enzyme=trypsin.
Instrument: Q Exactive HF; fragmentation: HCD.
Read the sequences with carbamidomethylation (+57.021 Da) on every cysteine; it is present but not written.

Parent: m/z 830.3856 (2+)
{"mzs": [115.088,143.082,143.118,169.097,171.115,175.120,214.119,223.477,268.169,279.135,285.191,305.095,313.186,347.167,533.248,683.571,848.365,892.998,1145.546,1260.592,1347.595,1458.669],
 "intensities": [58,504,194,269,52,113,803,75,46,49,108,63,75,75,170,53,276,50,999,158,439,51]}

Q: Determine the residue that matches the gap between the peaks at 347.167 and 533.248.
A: Difference 186.081, in line with tryptophan (W) (residue mass 186.079).

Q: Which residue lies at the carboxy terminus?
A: It is arginine (R).

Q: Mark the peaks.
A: a(2) at 115.088; b(2) at 143.082; int(AV-CO) at 143.118; int(AV) at 171.115; y(1) at 175.120; b(3) at 214.119; a(4) at 285.191; b(4) at 313.186; y(3) at 347.167; y(4) at 533.248; y(6) at 848.365; y(9) at 1145.546; y(11) at 1347.595

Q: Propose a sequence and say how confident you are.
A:
1. AAAVSDPSIWEWGDR, 90%